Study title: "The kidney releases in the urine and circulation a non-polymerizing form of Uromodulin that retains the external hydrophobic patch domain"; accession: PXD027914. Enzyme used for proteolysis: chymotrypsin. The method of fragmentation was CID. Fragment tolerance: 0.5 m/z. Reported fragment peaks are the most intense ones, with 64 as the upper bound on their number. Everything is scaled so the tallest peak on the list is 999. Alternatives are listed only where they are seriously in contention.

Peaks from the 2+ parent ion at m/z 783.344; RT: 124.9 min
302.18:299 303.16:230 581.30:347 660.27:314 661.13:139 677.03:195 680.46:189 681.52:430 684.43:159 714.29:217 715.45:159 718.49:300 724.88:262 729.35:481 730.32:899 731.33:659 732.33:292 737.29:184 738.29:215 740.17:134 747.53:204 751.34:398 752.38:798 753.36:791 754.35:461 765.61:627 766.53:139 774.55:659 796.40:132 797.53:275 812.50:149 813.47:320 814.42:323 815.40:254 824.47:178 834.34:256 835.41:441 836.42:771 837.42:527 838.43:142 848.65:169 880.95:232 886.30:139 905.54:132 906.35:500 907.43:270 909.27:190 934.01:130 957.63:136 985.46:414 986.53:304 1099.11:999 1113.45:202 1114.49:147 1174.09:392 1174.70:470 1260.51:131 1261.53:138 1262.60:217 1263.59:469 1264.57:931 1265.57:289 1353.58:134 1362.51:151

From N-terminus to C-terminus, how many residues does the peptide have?
A total of 13 residues.

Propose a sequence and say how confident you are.
DVSQDDPEVQFTW (confidence 99%)

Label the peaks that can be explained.
302.18 b3, 581.30 y4, 660.27 b6, 661.13 b6 13C, 680.46 y5, 774.55 precursor-H2O 2+, 886.30 b8, 906.35 y7, 907.43 y7 13C, 985.46 b9, 986.53 b9 13C, 1113.45 b10, 1114.49 b10 13C, 1260.51 b11, 1264.57 y10, 1265.57 y10 13C

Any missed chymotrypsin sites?
1 (after F11).

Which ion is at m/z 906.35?
m/z: 906.35 | Ion: y7 | Description: the last 7 residues (PEVQFTW), charge 1+

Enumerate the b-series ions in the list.
b3, b6, b8, b9, b10 and b11.